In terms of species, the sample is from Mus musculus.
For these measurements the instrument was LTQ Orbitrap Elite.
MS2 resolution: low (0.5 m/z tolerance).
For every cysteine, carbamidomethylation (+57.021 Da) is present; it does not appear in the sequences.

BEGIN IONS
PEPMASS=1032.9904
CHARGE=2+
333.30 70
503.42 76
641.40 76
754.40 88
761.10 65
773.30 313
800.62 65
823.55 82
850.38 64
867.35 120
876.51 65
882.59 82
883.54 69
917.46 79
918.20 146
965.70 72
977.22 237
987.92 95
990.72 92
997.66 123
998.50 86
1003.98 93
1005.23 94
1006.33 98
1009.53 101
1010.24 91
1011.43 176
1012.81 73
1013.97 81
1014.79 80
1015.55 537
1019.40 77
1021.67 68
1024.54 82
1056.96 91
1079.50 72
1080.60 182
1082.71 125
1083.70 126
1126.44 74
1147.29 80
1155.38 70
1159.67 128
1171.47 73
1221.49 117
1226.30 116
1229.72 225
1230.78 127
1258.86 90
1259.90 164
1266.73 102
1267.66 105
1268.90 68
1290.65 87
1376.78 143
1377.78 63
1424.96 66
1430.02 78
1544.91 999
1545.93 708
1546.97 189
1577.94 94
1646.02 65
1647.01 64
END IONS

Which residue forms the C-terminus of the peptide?
Lysine, K.

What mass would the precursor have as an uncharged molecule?
Multiplying (m/z − 1.00728) by 2 gives a neutral mass of 2063.966 Da.

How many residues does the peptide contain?
A total of 18 residues.

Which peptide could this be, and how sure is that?
  CATSTPAFFAEKLYEAMK - 99%

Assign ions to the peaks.
641.40 is y5 | 754.40 is y6 | 882.59 is y7 | 1082.71 is y9 | 1229.72 is y10 | 1376.78 is y11 | 1544.91 is y13 | 773.30 is y13++ | 1646.02 is y14 | 823.55 is y14++ | 867.35 is y15++ | 917.46 is y16++ | 333.30 is b3 | 1424.96 is b13 | 503.42 is b5-H2O | 1230.78 is y10 13C | 1377.78 is y11 13C | 1545.93 is y13 13C | 1647.01 is y14 13C

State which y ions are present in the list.
y5, y6, y7, y9, y10, y11, y13, y14, y15 and y16.

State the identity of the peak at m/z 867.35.
The annotation at m/z 867.35 is y15++, which stands for the last 15 residues (STPAFFAEKLYEAMK), charge 2+.

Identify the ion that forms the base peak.
The peak at m/z 1544.91 is y13: the last 13 residues (PAFFAEKLYEAMK), charge 1+.